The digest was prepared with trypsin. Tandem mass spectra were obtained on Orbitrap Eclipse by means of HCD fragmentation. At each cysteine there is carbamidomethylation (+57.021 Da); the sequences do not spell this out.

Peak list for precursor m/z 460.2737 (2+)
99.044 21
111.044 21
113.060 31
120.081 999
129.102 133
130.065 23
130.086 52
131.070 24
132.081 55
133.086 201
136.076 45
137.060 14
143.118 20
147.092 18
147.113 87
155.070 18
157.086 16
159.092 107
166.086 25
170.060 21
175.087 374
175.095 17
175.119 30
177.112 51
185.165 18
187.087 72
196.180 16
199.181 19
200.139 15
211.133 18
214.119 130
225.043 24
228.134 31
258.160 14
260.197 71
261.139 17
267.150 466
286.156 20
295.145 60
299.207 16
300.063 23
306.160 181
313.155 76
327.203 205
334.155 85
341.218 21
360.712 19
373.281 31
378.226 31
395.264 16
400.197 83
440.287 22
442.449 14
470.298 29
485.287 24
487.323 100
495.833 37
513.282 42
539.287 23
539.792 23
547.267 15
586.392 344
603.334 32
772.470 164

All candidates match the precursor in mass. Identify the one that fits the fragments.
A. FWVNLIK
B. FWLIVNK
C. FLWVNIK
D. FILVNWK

Final answer: A, FWVNLIK. In terms of matched b and y ions, the counts are 8 for A, 4 for B, 3 for C and 2 for D.

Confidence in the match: 0.99
Ions assigned: {"120.081": "imm. F", "129.102": "y1-H2O", "130.086": "y1-NH3", "147.113": "y1", "159.092": "imm. W", "200.139": "int(NL-CO)", "214.119": "int(VN)", "228.134": "int(NL)", "258.160": "int(WV-CO)", "260.197": "y2", "286.156": "int(WV)", "306.160": "a2", "327.203": "int(VNL)", "334.155": "b2", "341.218": "int(NLI)", "373.281": "y3", "378.226": "y6-NH3(2+)", "400.197": "int(WVN)", "440.287": "int(VNLI)", "470.298": "y4-NH3", "487.323": "y4", "513.282": "int(WVNL)", "547.267": "b4", "586.392": "y5", "772.470": "y6"}